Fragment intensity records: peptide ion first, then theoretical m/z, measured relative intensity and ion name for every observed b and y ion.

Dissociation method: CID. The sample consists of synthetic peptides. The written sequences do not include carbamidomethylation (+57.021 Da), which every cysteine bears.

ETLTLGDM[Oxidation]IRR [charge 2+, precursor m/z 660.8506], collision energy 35
231.098 : 23 = b2
331.220 : 32 = y2
344.182 : 55 = b3
353.687 : 33 = y5 2+
382.198 : 40 = y6 2+
438.740 : 39 = y7 2+
444.304 : 30 = y3
445.229 : 116 = b4
489.263 : 32 = y8 2+
545.805 : 104 = y9 2+
558.313 : 115 = b5
591.340 : 999 = y4
596.329 : 919 = y10 2+
615.335 : 175 = b6
706.366 : 54 = y5
730.362 : 344 = b7
763.388 : 29 = y6
876.472 : 11 = y7
877.397 : 25 = b8
977.520 : 14 = y8
990.481 : 12 = b9
1146.582 : 247 = b10

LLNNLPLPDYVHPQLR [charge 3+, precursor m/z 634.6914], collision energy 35
227.175 : 12 = b2
257.161 : 1 = y4 2+
288.203 : 1 = y2
325.690 : 5 = y5 2+
341.218 : 12 = b3
375.224 : 1 = y6 2+
416.262 : 1 = y3
455.261 : 32 = b4
456.756 : 14 = y7 2+
513.314 : 22 = y4
514.270 : 7 = y8 2+
562.796 : 72 = y9 2+
568.345 : 155 = b5
619.338 : 14 = y10 2+
650.373 : 12 = y5
665.398 : 1 = b6
667.864 : 999 = y11 2+
695.380 : 4 = b12 2+
724.406 : 69 = y12 2+
749.442 : 4 = y6
778.482 : 4 = b7
781.428 : 61 = y13 2+
807.936 : 1 = b14 2+
838.449 : 200 = y14 2+
864.478 : 1 = b15 2+
875.535 : 1 = b8
894.991 : 4 = y15 2+
912.505 : 4 = y7
990.562 : 2 = b9
1027.532 : 1 = y8
1124.585 : 10 = y9
1153.625 : 1 = b10
1237.669 : 1 = y10
1252.694 : 1 = b11
1334.722 : 2 = y11
1389.753 : 1 = b12

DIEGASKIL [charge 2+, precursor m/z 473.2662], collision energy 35
229.118 : 146 = b2
245.186 : 165 = y2
266.179 : 1 = y5 2+
294.689 : 5 = y6 2+
351.177 : 47 = b7 2+
358.161 : 93 = b3
359.211 : 70 = y7 2+
373.281 : 35 = y3
407.719 : 297 = b8 2+
415.182 : 27 = b4
460.313 : 104 = y4
486.219 : 68 = b5
531.350 : 27 = y5
573.251 : 46 = b6
588.372 : 207 = y6
701.346 : 417 = b7
717.414 : 293 = y7
814.430 : 999 = b8

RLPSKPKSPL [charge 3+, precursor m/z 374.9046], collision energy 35
132.102 : 25 = y1
184.126 : 11 = b3 2+
229.155 : 162 = y2
270.192 : 281 = b2
271.171 : 667 = y5 2+
291.690 : 91 = b5 2+
316.187 : 181 = y3
335.218 : 28 = y6 2+
340.216 : 31 = b6 2+
367.245 : 28 = b3
404.264 : 312 = b7 2+
427.261 : 34 = y8 2+
444.282 : 32 = y4
447.780 : 133 = b8 2+
454.277 : 806 = b4
483.803 : 6 = y9 2+
496.306 : 189 = b9 2+
541.334 : 999 = y5
582.372 : 268 = b5
669.429 : 19 = y6
679.425 : 2 = b6
756.461 : 3 = y7
807.520 : 1 = b7
853.514 : 5 = y8
894.552 : 1 = b8

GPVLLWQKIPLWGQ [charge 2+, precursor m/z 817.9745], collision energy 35
254.150 : 5 = b3
367.234 : 22 = b4
390.177 : 63 = y3
421.250 : 1 = y7 2+
480.318 : 76 = b5
485.279 : 1 = y8 2+
503.261 : 7 = y4
518.321 : 1 = b9 2+
566.847 : 6 = b10 2+
578.319 : 2 = y9 2+
600.314 : 723 = y5
623.390 : 20 = b11 2+
634.861 : 4 = y10 2+
666.397 : 96 = b6
691.403 : 14 = y11 2+
713.398 : 52 = y6
716.429 : 393 = b12 2+
740.937 : 3 = y12 2+
744.940 : 71 = b13 2+
789.464 : 22 = y13 2+
794.456 : 72 = b7
841.493 : 90 = y7
922.551 : 60 = b8
969.552 : 74 = y8
1035.635 : 999 = b9
1132.688 : 14 = b10
1155.631 : 125 = y9
1245.772 : 117 = b11
1268.715 : 26 = y10
1381.799 : 8 = y11
1431.851 : 18 = b12
1480.867 : 1 = y12
1488.873 : 5 = b13

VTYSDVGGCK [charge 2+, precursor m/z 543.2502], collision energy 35
201.123 : 250 = b2
307.143 : 13 = y2
318.145 : 3 = y6 2+
364.165 : 71 = y3
364.187 : 71 = b3
421.186 : 190 = y4
443.192 : 436 = y8 2+
451.219 : 60 = b4
493.716 : 115 = y9 2+
520.255 : 115 = y5
566.246 : 59 = b5
635.282 : 163 = y6
665.314 : 56 = b6
722.314 : 341 = y7
722.336 : 341 = b7
779.357 : 13 = b8
885.377 : 999 = y8
939.388 : 25 = b9
986.425 : 78 = y9

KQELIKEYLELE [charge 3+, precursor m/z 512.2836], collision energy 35
148.060 : 32 = y1
250.147 : 1 = b4 2+
257.161 : 2 = b2
261.145 : 87 = y2
306.689 : 2 = b5 2+
370.737 : 5 = b6 2+
386.203 : 4 = b3
390.187 : 11 = y3
435.258 : 5 = b7 2+
462.240 : 2 = y7 2+
499.287 : 10 = b4
503.271 : 48 = y4
516.790 : 1 = b8 2+
573.332 : 32 = b9 2+
575.324 : 1 = y9 2+
612.372 : 88 = b5
637.853 : 266 = b10 2+
639.845 : 3 = y10 2+
666.334 : 3 = y5
694.395 : 999 = b11 2+
703.874 : 3 = y11 2+
740.466 : 2 = b6
795.377 : 3 = y6
869.509 : 1 = b7
923.472 : 2 = y7
1145.656 : 1 = b9

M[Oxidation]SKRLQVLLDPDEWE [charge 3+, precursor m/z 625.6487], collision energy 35
235.075 : 1 = b2
260.139 : 1 = b4 2+
334.140 : 171 = y2
363.170 : 1 = b3
380.710 : 2 = b6 2+
430.245 : 6 = b7 2+
463.182 : 7 = y3
486.787 : 9 = b8 2+
519.271 : 2 = b4
543.329 : 80 = b9 2+
600.842 : 83 = b10 2+
649.368 : 3 = b11 2+
675.262 : 25 = y5
706.882 : 47 = b12 2+
760.413 : 2 = b6
771.403 : 999 = b13 2+
790.289 : 22 = y6
820.936 : 2 = y13 2+
859.482 : 7 = b7
864.443 : 546 = b14 2+
864.452 : 546 = y14 2+
903.373 : 15 = y7
972.566 : 2 = b8
1016.457 : 3 = y8
1085.650 : 1 = b9
1115.526 : 1 = y9
1200.677 : 6 = b10
1356.668 : 1 = y11

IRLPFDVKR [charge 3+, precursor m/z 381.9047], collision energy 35
135.600 : 1 = b2 2+
152.111 : 3 = y2 2+
175.119 : 147 = y1
192.142 : 10 = b3 2+
201.645 : 999 = y3 2+
240.668 : 47 = b4 2+
259.158 : 48 = y4 2+
270.192 : 126 = b2
303.214 : 362 = y2
314.202 : 21 = b5 2+
332.692 : 6 = y5 2+
371.716 : 43 = b6 2+
383.277 : 2 = b3
402.282 : 121 = y3
421.250 : 12 = b7 2+
437.761 : 41 = y7 2+
480.329 : 9 = b4
485.298 : 5 = b8 2+
515.811 : 28 = y8 2+
517.309 : 218 = y4
627.398 : 43 = b5
664.378 : 23 = y5
742.425 : 417 = b6
761.430 : 4 = y6
841.493 : 8 = b7
874.515 : 1 = y7

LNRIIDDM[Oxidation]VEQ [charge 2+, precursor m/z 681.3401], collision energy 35
228.134 : 2 = b2
276.119 : 154 = y2
305.705 : 1 = b5 2+
363.219 : 2 = b6 2+
375.187 : 103 = y3
384.235 : 134 = b3
494.250 : 69 = b8 2+
497.319 : 201 = b4
522.223 : 147 = y4
543.784 : 119 = b9 2+
567.777 : 10 = y9 2+
608.306 : 505 = b10 2+
610.404 : 989 = b5
624.798 : 13 = y10 2+
637.250 : 147 = y5
725.430 : 326 = b6
752.277 : 404 = y6
840.457 : 189 = b7
865.361 : 129 = y7
978.445 : 93 = y8
987.493 : 242 = b8
1086.561 : 864 = b9
1134.546 : 33 = y9
1215.604 : 999 = b10
1248.589 : 1 = y10

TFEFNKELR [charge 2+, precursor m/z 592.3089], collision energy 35
175.119 : 53 = y1
249.123 : 285 = b2
273.174 : 3 = y4 2+
288.203 : 999 = y2
330.195 : 27 = y5 2+
378.166 : 206 = b3
384.190 : 1 = b6 2+
403.730 : 120 = y6 2+
417.246 : 220 = y3
448.711 : 9 = b7 2+
468.251 : 673 = y7 2+
525.234 : 57 = b4
541.785 : 503 = y8 2+
545.341 : 211 = y4
639.277 : 36 = b5
659.383 : 416 = y5
767.372 : 97 = b6
806.452 : 913 = y6
896.415 : 847 = b7
935.495 : 987 = y7
1009.499 : 110 = b8
1082.563 : 11 = y8

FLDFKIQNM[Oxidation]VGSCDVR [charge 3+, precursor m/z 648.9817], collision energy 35
195.111 : 1 = y3 2+
261.160 : 64 = b2
274.187 : 46 = y2
275.126 : 8 = y4 2+
318.642 : 3 = y5 2+
326.179 : 1 = b5 2+
347.153 : 4 = y6 2+
376.187 : 34 = b3
389.214 : 8 = y3
446.750 : 4 = b7 2+
470.205 : 15 = y8 2+
503.771 : 9 = b8 2+
523.255 : 16 = b4
527.226 : 32 = y9 2+
549.245 : 20 = y4
577.289 : 131 = b9 2+
591.255 : 21 = y10 2+
626.823 : 134 = b10 2+
636.277 : 40 = y5
651.350 : 1 = b5
655.334 : 3 = b11 2+
693.298 : 249 = y6
698.850 : 10 = b12 2+
711.845 : 52 = y12 2+
764.434 : 20 = b6
778.865 : 6 = b13 2+
785.379 : 124 = y13 2+
792.367 : 77 = y7
836.379 : 70 = b14 2+
842.893 : 999 = y14 2+
892.493 : 35 = b7
899.435 : 53 = y15 2+
939.402 : 7 = y8
1006.536 : 12 = b8
1053.445 : 9 = y9
1153.571 : 8 = b9
1181.504 : 1 = y10
1252.639 : 5 = b10
1294.588 : 1 = y11
1309.661 : 1 = b11

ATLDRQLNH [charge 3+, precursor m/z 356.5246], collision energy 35
156.077 : 93 = y1
173.092 : 86 = b2
192.106 : 2 = y3 2+
256.135 : 4 = y4 2+
270.120 : 17 = y2
279.156 : 25 = b5 2+
286.176 : 9 = b3
334.185 : 34 = y5 2+
343.185 : 36 = b6 2+
383.204 : 15 = y3
391.699 : 115 = y6 2+
399.727 : 12 = b7 2+
401.203 : 6 = b4
448.241 : 999 = y7 2+
456.749 : 34 = b8 2+
498.765 : 127 = y8 2+
511.262 : 3 = y4
557.304 : 3 = b5
667.363 : 1 = y5
685.363 : 2 = b6
782.390 : 1 = y6
798.447 : 1 = b7
895.474 : 1 = y7

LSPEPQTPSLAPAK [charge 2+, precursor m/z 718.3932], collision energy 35
218.150 : 3 = y2
298.176 : 4 = b3
342.208 : 4 = y7 2+
386.240 : 52 = y4
427.219 : 109 = b4
456.761 : 2 = y9 2+
524.271 : 4 = b5
569.809 : 9 = y11 2+
586.356 : 5 = y6
618.335 : 922 = y12 2+
652.330 : 25 = b6
683.409 : 212 = y7
753.378 : 48 = b7
784.456 : 99 = y8
850.430 : 11 = b8
912.515 : 20 = y9
937.463 : 3 = b9
1009.568 : 999 = y10
1050.547 : 41 = b10
1121.584 : 129 = b11
1138.610 : 34 = y11
1218.636 : 3 = b12
1235.663 : 64 = y12
1289.674 : 14 = b13
1322.695 : 2 = y13